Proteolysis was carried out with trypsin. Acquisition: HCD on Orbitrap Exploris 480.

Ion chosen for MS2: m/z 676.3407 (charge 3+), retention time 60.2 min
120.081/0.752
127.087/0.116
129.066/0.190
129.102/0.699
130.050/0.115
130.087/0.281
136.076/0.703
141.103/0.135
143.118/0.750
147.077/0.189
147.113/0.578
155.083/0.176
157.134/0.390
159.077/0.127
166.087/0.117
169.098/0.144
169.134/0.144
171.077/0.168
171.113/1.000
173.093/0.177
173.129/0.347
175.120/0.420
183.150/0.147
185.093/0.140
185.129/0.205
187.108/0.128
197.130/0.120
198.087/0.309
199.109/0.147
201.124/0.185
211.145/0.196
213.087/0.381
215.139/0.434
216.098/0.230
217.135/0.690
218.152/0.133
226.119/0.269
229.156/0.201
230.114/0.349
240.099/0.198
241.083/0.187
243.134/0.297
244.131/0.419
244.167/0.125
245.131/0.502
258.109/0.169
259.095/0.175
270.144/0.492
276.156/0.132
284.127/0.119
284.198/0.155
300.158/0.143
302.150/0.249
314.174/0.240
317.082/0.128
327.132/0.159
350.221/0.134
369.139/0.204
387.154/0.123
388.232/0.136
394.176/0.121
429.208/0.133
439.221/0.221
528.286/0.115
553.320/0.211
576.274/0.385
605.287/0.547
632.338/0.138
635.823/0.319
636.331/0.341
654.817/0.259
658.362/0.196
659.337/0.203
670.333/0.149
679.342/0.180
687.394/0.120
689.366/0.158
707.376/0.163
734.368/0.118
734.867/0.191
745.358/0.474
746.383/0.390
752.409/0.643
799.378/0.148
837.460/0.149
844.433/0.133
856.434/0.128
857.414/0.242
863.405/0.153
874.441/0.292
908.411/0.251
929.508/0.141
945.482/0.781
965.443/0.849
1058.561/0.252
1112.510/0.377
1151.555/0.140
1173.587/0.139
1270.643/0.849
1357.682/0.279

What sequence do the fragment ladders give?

At charge 3+, a precursor m/z of 676.3407 gives a neutral mass of 2026.000 Da.

Beginning at water plus a proton (19.018), read the y ions from the C-terminus:
y1 147.113: +128.095 = K
y2 276.156: +129.043 = E
y3 439.221: +163.065 = Y
y4 576.274: +137.053 = H
y5 689.366: +113.092 = L/I
y6 746.383: +57.017 = G
y7 874.441: +128.058 = Q
y8 945.482: +71.041 = A
y9 1058.561: +113.079 = L/I
y10 1173.587: +115.026 = D
y11 1270.643: +97.056 = P
y12 1357.682: +87.039 = S
Mass difference, last y ion to MH+: 669.33 = residues left unassigned

b ions read from the N-terminal end; the starting point is a proton (1.007):
b2 171.113: +170.106 = maybe A + V, or G + L/I; order not shown
b3 284.198: +113.085 = L/I
b(n) 670.333: +386.135 = residues left unassigned

Together the steps give {170.106}L{386.135}SPDLAQGLHYEK, with each open stretch written as its mass. L = Leu or Ile.

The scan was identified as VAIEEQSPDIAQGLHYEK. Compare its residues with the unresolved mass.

VA accounts for the 170.106 gap (calc. 170.106).
EEQ accounts for the 386.135 gap (calc. 386.144).
Whole peptide: calculated 2026.001 Da, measured 2026.000.

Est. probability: 0.99
Fragment annotation: 129.102 -> y1-H2O | 130.087 -> y1-NH3 | 136.076 -> imm Y | 143.118 -> a2 | 147.113 -> y1 | 171.113 -> b2 | 276.156 -> y2 | 284.198 -> b3 | 300.158 -> int. DIA | 314.174 -> int. AIE | 369.139 -> int. EEQ-H2O | 387.154 -> int. EEQ | 429.208 -> y7-NH3++ | 439.221 -> y3 | 576.274 -> y4 | 635.823 -> y11++ | 670.333 -> b6 | 679.342 -> y12++ | 689.366 -> y5 | 734.368 -> y13-H2O++ | 734.867 -> y13-NH3++ | 746.383 -> y6 | 799.378 -> y14-NH3++ | 856.434 -> y7-H2O | 857.414 -> y7-NH3 | 863.405 -> y15-H2O++ | 874.441 -> y7 | 945.482 -> y8 | 1058.561 -> y9 | 1173.587 -> y10 | 1270.643 -> y11 | 1357.682 -> y12